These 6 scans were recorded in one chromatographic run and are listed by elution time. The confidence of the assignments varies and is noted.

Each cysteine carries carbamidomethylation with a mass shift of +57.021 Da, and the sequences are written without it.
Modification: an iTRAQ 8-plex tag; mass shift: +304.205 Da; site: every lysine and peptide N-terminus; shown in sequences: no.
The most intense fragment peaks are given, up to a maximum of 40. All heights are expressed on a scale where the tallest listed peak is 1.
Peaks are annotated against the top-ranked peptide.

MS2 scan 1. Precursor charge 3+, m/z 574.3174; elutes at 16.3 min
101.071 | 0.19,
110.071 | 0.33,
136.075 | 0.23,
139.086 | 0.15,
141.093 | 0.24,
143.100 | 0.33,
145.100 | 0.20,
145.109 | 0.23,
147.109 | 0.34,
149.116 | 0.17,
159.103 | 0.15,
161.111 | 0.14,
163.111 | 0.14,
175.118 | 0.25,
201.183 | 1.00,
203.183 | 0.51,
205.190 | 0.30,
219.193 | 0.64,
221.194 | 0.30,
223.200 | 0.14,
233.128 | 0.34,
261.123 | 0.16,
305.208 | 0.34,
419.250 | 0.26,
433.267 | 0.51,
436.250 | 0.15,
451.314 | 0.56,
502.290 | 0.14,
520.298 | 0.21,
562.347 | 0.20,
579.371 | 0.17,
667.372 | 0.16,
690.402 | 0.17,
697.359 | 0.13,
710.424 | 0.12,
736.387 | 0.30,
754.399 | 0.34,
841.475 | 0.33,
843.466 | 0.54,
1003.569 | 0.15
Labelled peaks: 101.071 [Imm-Q]; 136.075 [Imm-Y]; 305.208 [whole tag]; 433.267 [b1]; 451.314 [y1]; 502.290 [b2-H2O]; 520.298 [b2]; 562.347 [y2-NH3]; 579.371 [y2]; 667.372 [b3]; 690.402 [y3-NH3]; 736.387 [b4-H2O]; 754.399 [b4]
Interpretation: QSFSPYQQK
Estimated probability: 90%
Next best: none
PTMs: only the fixed ones; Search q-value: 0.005; Precursor neutral mass: 1719.930 Da

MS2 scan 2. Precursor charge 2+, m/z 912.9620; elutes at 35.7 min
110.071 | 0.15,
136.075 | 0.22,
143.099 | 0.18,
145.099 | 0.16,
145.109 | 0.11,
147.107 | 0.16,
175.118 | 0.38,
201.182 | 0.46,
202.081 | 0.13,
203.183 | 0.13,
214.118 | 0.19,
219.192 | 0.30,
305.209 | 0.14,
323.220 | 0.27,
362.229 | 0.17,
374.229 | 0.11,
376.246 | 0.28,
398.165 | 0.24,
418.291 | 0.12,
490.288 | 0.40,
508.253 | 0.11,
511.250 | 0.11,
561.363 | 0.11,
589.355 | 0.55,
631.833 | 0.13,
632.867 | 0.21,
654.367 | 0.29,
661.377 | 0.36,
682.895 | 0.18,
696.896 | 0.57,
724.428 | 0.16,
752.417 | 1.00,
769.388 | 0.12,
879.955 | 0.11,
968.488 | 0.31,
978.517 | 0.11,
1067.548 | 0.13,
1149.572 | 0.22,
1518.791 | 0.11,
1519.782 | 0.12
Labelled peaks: nothing assigned
Interpretation: no peptide assigned
Precursor neutral mass: 1823.909 Da

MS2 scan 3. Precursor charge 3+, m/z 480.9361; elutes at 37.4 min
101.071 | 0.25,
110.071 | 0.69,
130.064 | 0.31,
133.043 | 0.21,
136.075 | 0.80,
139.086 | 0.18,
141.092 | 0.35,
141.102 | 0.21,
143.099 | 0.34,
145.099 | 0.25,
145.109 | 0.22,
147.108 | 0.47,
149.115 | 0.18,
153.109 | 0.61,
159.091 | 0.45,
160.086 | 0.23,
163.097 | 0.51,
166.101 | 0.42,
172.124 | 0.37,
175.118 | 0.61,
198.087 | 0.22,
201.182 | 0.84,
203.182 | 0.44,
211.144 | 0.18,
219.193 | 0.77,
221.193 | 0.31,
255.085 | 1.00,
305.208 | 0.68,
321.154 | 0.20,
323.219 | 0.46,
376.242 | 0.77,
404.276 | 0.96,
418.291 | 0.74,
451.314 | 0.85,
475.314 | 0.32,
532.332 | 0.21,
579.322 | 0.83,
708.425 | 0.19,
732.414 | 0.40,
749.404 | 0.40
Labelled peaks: 133.043 [Imm-C(cam)]; 136.075 [Imm-Y]; 175.118 [y1]; 305.208 [whole tag]; 321.154 [y2-NH3]; 404.276 [b1]; 475.314 [b2]; 532.332 [b3]; 579.322 [y5]; 732.414 [y7-NH3]; 749.404 [b5]
Interpretation: VAGCGLGALYR
Estimated probability: 75%
Next best: none
Precursor neutral mass: 1439.786 Da

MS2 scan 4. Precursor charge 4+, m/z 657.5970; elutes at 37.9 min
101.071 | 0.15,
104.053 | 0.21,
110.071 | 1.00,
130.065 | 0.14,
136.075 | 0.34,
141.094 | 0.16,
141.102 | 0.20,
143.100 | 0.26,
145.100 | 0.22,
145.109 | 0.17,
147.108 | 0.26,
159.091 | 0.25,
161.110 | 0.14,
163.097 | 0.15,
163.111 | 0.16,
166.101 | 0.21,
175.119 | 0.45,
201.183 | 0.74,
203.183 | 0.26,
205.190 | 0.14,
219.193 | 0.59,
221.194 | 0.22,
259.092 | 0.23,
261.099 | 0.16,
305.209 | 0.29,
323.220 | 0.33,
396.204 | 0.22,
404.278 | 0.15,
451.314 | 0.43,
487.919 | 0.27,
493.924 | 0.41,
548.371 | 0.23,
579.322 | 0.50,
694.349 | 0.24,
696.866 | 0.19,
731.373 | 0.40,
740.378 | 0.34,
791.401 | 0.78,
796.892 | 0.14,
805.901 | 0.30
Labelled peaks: nothing assigned
Interpretation: unknown
Precursor neutral mass: 2626.359 Da

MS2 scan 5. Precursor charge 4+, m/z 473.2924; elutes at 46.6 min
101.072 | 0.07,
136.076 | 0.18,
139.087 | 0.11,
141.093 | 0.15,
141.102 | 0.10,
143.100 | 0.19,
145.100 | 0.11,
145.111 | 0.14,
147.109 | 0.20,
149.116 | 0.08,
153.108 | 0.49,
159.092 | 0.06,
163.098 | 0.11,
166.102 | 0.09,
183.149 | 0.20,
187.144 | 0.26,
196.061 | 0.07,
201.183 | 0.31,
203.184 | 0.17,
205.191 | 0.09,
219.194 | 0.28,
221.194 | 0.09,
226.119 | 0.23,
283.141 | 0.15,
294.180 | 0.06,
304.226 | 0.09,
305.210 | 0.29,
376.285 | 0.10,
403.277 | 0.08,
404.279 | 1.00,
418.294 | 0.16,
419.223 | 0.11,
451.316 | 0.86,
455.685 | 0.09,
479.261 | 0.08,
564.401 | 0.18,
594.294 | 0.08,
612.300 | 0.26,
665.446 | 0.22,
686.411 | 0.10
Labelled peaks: nothing assigned
Interpretation: unknown
Precursor neutral mass: 1889.140 Da

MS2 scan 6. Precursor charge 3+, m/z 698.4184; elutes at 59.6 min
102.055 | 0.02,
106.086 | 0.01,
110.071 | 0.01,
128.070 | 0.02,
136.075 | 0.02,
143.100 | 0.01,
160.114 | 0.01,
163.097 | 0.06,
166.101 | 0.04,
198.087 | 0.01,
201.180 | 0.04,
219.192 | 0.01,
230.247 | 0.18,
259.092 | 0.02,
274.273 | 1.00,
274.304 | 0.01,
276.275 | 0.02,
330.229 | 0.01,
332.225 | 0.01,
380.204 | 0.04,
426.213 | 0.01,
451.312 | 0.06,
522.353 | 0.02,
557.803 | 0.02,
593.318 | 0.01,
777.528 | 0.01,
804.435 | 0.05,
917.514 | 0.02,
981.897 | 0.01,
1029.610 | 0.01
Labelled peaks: nothing assigned
Interpretation: none found
Precursor neutral mass: 2092.233 Da

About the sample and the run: The sample was obtained from Prorocentrum donghaiense. The study asks how temperature changes the proteome of the marine dinoflagellate Prorocentrum donghaiense. Cultures were acclimated semi-continuously at 19, 22, 25 and 28 °C, and two biological replicates per temperature were combined in one iTRAQ 8-plex set that was fractionated before LC-MS/MS. Sample conditions: material: cells; medium: K medium in filtered seawater (30 psu); itraq mix: 19, 22, 25 and 28 °C, two biological replicates each. Protease for the digest: trypsin. Instrument and fragmentation method: Q Exactive, HCD.